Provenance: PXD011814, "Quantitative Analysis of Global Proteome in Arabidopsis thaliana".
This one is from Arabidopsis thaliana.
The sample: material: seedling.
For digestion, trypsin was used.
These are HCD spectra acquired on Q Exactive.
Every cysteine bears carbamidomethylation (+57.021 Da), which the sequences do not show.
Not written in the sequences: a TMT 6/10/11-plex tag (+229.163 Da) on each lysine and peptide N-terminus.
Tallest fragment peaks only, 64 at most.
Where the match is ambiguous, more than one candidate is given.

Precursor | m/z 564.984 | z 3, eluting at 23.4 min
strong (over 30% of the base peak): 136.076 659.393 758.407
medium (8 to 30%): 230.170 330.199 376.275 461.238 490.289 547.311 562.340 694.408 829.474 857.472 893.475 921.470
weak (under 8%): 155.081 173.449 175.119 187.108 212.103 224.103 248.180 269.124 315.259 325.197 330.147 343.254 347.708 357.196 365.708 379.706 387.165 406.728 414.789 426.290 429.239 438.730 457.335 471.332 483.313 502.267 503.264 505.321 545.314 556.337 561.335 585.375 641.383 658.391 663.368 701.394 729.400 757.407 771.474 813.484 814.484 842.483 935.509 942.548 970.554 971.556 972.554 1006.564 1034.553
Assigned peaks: y1 +K = 376.275, y2 +E = 505.321, y3 +G = 562.340, y4 +P = 659.393, y4++ = 330.199, b1 +I = 343.254, b2 +M[+15.9949] = 490.289, b3 +G = 547.311, b5 +PN = 758.407, b6 +Y = 921.470, b7 +I = 1034.553, y3-NH3 = 545.314, y4-H2O = 641.383, b2-CH4SO = 426.290, b3-CH4SO = 483.313, b5-CH4SO = 694.408, b6-CH4SO = 857.472, b7-CH4SO = 970.554, a1 = 315.259, a6 = 893.475, a7 = 1006.564, GP internal = 155.081, PN internal = 212.103, GPN internal = 269.124, imm(Y) = 136.076, intact tag = 230.170, b7-CH4SO 13C = 971.556, b7-CH4SO 13C2 = 972.554
Top hit: IM[+15.9949]GPNYIPGEK (confident)
Share of listed intensity explained: 79%
Backbone bonds with an ion: 9 of 10
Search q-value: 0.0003
Protein match: Elongation factor 2 (LOS1, Q9ASR1)
Taxon: Arabidopsis thaliana
Measured neutral mass: 1691.930 Da
Residues the ladder does not order: P4-N5